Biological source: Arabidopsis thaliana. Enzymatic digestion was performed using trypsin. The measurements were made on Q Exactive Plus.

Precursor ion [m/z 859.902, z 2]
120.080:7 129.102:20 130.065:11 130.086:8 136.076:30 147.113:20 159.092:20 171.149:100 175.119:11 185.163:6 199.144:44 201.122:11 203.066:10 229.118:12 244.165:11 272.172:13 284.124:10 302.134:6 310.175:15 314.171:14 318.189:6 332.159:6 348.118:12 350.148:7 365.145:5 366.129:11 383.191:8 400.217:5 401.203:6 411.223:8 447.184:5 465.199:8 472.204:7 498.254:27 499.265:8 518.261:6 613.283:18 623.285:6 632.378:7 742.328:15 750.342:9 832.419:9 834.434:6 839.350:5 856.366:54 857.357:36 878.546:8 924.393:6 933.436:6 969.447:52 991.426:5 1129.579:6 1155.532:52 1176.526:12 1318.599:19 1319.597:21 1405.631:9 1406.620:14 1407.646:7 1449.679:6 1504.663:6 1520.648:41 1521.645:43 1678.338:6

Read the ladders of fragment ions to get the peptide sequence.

Since the precursor at m/z 859.902 has charge 2+, its neutral mass is 1717.789 Da.

Starting from water plus a proton (19.018), the y series reads from the C-terminus:
y1 147.113: +128.095 = K
y2 310.175: +163.062 = Y
y3 411.223: +101.048 = T
y4 498.254: +87.031 = S
y5 613.283: +115.029 = D
y6 742.328: +129.045 = E
y7 856.366: +114.038 = N
y8 969.447: +113.081 = L/I
y9 1155.532: +186.085 = W
y10 1318.599: +163.067 = Y
y11 1405.631: +87.032 = S
y12 1520.648: +115.017 = maybe D
Going from the last y ion to the whole peptide (MH+): 198.15 = maybe V + V

b ions, from the N-terminus, starting at a proton (1.007):
b2 199.144: +198.137 = maybe V + V
b3 314.171: +115.027 = maybe D
b4 401.203: +87.032 = S
b6 750.342: +349.139 = a gap that could be W + Y

That gives <gap 198.137><gap 115.027>SYWLNEDSTYK; these steps do not settle the rest. Mass does not tell L from I, so L stands for either.

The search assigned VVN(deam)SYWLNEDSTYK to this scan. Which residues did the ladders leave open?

VV weighs 198.137, for the gap of 198.137.
N(deam) weighs 115.027, for the gap of 115.027.
The whole peptide comes to 1717.784 Da, against 1717.789 measured.

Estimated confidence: very strong, 99%
Ions assigned:
129.102 y1-H2O
130.086 y1-NH3
136.076 immonium Y
147.113 y1
159.092 immonium W
171.149 a2
199.144 b2
203.066 N(deam)S internal
284.124 VN(deam)S-H2O internal
302.134 VN(deam)S internal
310.175 y2
314.171 b3
348.118 N(deam)SY-H2O internal
350.148 YW internal
366.129 N(deam)SY internal
383.191 b4-H2O
401.203 b4
411.223 y3
465.199 VN(deam)SY internal
472.204 LNED internal
498.254 y4
613.283 y5
742.328 y6
750.342 b6
839.350 y7-NH3
856.366 y7
969.447 y8
1155.532 y9
1318.599 y10
1319.597 y10 iso1
1405.631 y11
1520.648 y12
1521.645 y12 iso1